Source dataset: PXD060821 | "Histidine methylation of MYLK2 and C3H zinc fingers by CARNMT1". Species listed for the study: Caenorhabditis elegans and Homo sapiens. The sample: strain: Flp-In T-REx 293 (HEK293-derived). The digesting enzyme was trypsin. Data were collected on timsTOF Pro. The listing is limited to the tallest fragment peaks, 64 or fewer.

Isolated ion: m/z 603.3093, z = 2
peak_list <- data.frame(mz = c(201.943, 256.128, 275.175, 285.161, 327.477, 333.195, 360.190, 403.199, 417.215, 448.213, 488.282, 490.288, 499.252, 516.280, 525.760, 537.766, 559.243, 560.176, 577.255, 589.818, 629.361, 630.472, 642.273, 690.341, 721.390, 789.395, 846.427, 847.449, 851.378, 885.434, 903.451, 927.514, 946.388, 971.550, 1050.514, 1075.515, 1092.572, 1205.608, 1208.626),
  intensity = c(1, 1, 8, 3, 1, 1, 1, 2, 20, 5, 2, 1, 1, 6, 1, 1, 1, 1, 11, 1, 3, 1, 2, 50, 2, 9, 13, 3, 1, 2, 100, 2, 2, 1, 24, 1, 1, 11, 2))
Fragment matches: 448.213: y4 | 577.255: y5 | 690.341: y6 | 789.395: y7 | 846.427: y8 | 903.451: y9 | 1050.514: y10 | 525.760: y10^2 | 360.190: b3 | 417.215: b4 | 516.280: b5 | 629.361: b6 | 559.243: y5-H2O | 885.434: y9-H2O | 285.161: b2-H2O | 275.175: a2 | 488.282: a5 | 1205.608: p
Best candidate: [Acetyl]-IFGGVLESDAR
Reliability: 0.85
Other contenders: n/a
Elemental formula: C53H84N14O18
Calculated monoisotopic mass: 1204.6088 Da
Precursor mass error: -3.9 ppm
Explained intensity: 90%
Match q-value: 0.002
Species: Homo sapiens
Measured neutral mass: 1204.604 Da
Residues whose order the peaks leave open: S8-R11